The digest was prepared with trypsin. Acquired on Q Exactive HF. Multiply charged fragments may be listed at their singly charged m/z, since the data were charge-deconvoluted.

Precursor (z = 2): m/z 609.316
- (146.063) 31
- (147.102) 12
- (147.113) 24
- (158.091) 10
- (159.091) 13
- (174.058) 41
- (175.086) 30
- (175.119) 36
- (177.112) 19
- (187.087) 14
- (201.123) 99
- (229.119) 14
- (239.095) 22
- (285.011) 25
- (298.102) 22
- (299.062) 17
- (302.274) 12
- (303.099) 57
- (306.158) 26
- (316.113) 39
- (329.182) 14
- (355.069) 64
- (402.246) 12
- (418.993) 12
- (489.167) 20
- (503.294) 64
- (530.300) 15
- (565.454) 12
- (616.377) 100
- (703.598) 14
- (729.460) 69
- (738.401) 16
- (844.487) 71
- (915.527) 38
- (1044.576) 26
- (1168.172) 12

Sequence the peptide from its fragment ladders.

The uncharged mass of the precursor at m/z 609.316 (2+) is 1216.617 Da.

Here is the y series, read from the C-terminus and starting from water plus a proton (19.018):
y1 175.119: +156.101 = R
y3 402.246: +227.127 = a gap that fits A + R, or L/I + N, or Q + V (order open)
y4 503.294: +101.048 = T
y5 616.377: +113.083 = L/I
y6 729.460: +113.083 = L/I
y7 844.487: +115.027 = D
y8 915.527: +71.040 = A
y9 1044.576: +129.049 = E
The gap from the last y ion to the whole peptide (MH+) is 173.05, which corresponds to M with the terminal +42.01

The b-ion series, read from the N-terminus, with a start of 1.007 (one proton):
b1 174.058: +173.051 = M with the terminal +42.01
b2 303.099: +129.041 = E
b ion 489.167: +186.068 = a gap that fits W, or A + D, or E + G (order open)

That gives [Acetyl]-MEADLLT{227.127}R; these steps do not settle the rest. L = Leu or Ile.

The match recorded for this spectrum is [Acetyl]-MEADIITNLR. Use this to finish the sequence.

227.127 = NL (calculated 227.127)
Its calculated mass is 1216.612 Da, and the precursor gives 1216.617.

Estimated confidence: 99%
Annotation: a1 = 146.06; y1-NH3 = 158.09; b1 = 174.06; y1 = 175.12; int DI-CO = 201.12; int DI = 229.12; int EAD-H2O = 298.10; b2 = 303.10; int EAD = 316.11; int ITN = 329.18; y3 = 402.25; b4 = 489.17; y4 = 503.29; y5 = 616.38; y6 = 729.46; y7 = 844.49; y8 = 915.53; y9 = 1044.58